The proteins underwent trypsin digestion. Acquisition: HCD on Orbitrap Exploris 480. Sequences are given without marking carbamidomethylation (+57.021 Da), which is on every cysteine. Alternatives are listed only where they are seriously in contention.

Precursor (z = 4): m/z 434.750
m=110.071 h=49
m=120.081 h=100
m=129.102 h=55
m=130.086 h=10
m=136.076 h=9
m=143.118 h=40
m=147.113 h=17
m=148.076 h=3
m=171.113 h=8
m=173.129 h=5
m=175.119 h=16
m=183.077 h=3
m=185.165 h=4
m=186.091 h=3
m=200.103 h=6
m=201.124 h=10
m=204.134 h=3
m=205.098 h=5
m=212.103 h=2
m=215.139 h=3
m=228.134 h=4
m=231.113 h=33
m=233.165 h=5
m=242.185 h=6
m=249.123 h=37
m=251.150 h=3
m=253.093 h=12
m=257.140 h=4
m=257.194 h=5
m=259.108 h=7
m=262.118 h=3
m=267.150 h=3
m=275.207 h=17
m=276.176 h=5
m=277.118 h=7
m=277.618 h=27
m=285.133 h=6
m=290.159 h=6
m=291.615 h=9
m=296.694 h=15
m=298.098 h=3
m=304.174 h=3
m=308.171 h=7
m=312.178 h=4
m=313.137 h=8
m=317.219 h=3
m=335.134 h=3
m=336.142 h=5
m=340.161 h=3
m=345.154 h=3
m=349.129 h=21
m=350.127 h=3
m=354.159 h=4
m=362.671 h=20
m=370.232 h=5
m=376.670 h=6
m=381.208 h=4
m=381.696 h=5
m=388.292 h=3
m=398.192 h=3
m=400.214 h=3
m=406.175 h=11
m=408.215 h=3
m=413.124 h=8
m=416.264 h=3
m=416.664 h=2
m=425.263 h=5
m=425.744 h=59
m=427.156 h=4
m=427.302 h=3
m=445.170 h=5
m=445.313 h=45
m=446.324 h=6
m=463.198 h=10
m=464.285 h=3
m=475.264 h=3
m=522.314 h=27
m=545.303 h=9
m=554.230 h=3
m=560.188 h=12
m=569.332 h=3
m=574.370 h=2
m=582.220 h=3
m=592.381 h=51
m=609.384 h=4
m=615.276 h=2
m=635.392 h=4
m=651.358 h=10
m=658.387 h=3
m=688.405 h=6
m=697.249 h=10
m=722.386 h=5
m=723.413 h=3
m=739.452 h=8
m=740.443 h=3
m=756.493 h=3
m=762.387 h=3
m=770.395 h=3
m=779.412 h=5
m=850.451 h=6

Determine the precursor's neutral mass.
1734.971 Da, found by subtracting 1.00728 from the m/z and multiplying the difference by 4.

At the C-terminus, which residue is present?
It is arginine (R).

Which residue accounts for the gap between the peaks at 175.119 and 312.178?
Here the gap is 137.059, a match for histidine (H) with its residue mass of 137.059.

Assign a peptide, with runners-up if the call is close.
FKILDAVVAQEPLHR
Confidence: very high, 99%

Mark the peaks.
imm(H) at 110.071 | imm(F) at 120.081 | y_1 at 175.119 | y_2 at 312.178 | y_6-H2O++ at 381.208 | y_6-NH3++ at 381.696 | y_3 at 425.263 | y_8++ at 475.264 | y_4 at 522.314 | y_5 at 651.358 | b_6 at 688.405 | y_6-NH3 at 762.387 | y_6 at 779.412 | y_7 at 850.451